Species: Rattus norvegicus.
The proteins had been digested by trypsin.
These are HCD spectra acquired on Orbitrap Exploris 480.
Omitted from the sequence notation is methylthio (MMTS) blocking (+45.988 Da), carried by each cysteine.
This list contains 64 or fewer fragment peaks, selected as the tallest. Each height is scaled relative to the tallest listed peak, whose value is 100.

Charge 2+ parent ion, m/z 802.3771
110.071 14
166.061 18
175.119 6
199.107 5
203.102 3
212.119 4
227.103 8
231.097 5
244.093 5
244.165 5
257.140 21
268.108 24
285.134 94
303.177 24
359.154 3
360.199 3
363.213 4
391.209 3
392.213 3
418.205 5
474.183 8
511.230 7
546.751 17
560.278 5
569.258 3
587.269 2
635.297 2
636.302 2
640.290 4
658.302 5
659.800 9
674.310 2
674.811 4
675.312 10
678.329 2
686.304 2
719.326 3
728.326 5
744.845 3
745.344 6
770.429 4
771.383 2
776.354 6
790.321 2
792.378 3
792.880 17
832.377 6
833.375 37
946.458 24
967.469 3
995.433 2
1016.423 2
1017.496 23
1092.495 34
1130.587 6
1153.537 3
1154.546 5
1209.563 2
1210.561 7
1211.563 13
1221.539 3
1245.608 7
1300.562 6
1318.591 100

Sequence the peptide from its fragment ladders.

For precursor m/z 802.3771 and charge 2+: neutral mass 1602.740 Da.

y series (read from the C-terminus; start 19.018, water plus a proton):
y1 175.119: +156.101 = R
y2 303.177: +128.058 = Q
y3 360.199: +57.022 = G
y5 560.278: +200.079 = maybe A + E; order not shown
y6 675.312: +115.034 = D
y7 776.354: +101.042 = T
y8 833.375: +57.021 = G
y9 946.458: +113.083 = L/I
y10 1017.496: +71.038 = A
y11 1130.587: +113.091 = L/I
y12 1245.608: +115.021 = D
From the last y ion up to MH+: 358.14 = a stretch of undetermined residues

From a start of one proton (1.007), the b ions read from the N-terminal end:
b2 231.097: +230.090 = maybe E + T, or M + V; order not shown
b3 359.154: +128.057 = Q
b4 474.183: +115.029 = D
b5 587.269: +113.086 = L/I
b6 658.302: +71.033 = A
b7 771.383: +113.081 = L/I

That gives {230.090}QDLALGTD{200.079}GQR; these steps do not settle the rest. L = Leu or Ile.

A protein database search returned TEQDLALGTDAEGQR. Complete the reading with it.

Gap 230.090 -> TE (230.090)
Gap 200.079 -> AE (200.080)
The whole peptide comes to 1602.749 Da, against 1602.740 measured.

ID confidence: high, 90%
Fragment matches: 175.119 (y1), 203.102 (a2), 231.097 (b2), 303.177 (y2), 359.154 (b3), 360.199 (y3), 474.183 (b4), 560.278 (y5), 569.258 (b5-H2O), 587.269 (b5), 640.290 (b6-H2O), 658.302 (b6), 675.312 (y6), 678.329 (y13-H2O²⁺), 771.383 (b7), 776.354 (y7), 833.375 (y8), 946.458 (y9), 1017.496 (y10), 1130.587 (y11), 1245.608 (y12)